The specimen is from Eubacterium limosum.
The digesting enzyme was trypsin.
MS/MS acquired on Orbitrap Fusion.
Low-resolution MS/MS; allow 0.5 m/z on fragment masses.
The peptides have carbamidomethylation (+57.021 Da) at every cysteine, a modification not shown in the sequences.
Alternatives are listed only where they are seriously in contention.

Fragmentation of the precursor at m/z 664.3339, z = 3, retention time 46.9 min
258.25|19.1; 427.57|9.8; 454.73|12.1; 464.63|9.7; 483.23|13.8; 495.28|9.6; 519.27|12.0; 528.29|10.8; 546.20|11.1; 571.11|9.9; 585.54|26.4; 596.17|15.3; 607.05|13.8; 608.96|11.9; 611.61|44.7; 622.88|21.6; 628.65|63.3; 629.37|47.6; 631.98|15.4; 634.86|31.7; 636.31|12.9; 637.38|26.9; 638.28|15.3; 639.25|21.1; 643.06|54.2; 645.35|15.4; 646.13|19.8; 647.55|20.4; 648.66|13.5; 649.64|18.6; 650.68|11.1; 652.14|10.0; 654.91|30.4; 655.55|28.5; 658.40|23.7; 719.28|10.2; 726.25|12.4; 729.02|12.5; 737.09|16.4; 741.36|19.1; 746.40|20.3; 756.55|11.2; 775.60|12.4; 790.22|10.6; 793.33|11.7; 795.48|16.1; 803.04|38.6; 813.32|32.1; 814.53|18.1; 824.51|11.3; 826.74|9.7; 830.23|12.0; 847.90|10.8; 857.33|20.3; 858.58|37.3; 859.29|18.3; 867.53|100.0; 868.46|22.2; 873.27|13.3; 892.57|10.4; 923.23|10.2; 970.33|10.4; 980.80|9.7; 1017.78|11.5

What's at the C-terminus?
The residue is lysine (K).

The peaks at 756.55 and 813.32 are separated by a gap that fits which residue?
The observed gap, 56.77, agrees with the residue mass of glycine (G), 57.02.

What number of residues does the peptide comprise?
It has 17 residues.

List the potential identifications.
AWELVHTVELGDIEDHK (prob. 99%)

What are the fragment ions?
{"y6": 756.55, "y7 +G": 813.32, "y11++": 628.65, "y13++ +VH": 746.40, "y14++ +L": 803.04, "y15++ +E": 867.53, "b2 +AW": 258.25, "b16++": 923.23, "y4 or y9++": 528.29}

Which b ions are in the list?
b2 and b16.